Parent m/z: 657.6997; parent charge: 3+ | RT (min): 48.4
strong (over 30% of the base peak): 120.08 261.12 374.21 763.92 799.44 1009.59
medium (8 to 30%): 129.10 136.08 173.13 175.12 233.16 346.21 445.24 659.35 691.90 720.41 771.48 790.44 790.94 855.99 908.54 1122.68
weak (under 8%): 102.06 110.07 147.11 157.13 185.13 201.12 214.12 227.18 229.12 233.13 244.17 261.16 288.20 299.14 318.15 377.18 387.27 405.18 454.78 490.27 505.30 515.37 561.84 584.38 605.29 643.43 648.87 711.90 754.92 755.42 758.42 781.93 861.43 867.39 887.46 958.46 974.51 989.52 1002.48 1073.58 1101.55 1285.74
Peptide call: (+42.01)-AFLASGPYLTHQQKVLR (99%)
PTMs: acetylation on the N-terminus
Molecular formula: C91H143N25O24
Bond coverage: 15 of 16
Protein match: NADH dehydrogenase [ubiquinone] 1 beta subcomplex subunit 9 (NDUFB9, Q9Y6M9)
Protein positions: 2-18
Order taken from the database: A1-F2
Fragment annotation: 110.07 immonium H, 120.08 immonium F, 136.08 immonium Y, 157.13 internal LA-CO, 175.12 y1+, 185.13 internal LA, 233.13 a2+, 233.16 internal FL-CO, 261.12 b2+, 261.16 internal FL, 288.20 y2+, 318.15 internal GPY, 346.21 a3+, 374.21 b3+, 387.27 y3+, 405.18 internal SGPY, 445.24 b4+, 454.78 y7++, 505.30 y8++, 515.37 y4+, 561.84 y9++, 643.43 y5+, 691.90 y11++, 711.90 y12-NH3++, 720.41 y12++, 754.92 y13-H2O++, 755.42 y13-NH3++, 763.92 y13++, 771.48 y6+, 790.44 y14-H2O++, 790.94 y14-NH3++, 799.44 y14++, 855.99 y15++, 908.54 y7+, 1009.59 y8+, 1122.68 y9+, 1285.74 y10+

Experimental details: Organism(s): Homo sapiens. Sample conditions: material: right atrium biopsy; clinical group: mitral valve regurgitation; fraction: 7. Proteins were cut into peptides with trypsin. The fragmentation method was HCD, and the measurements were made on Q Exactive.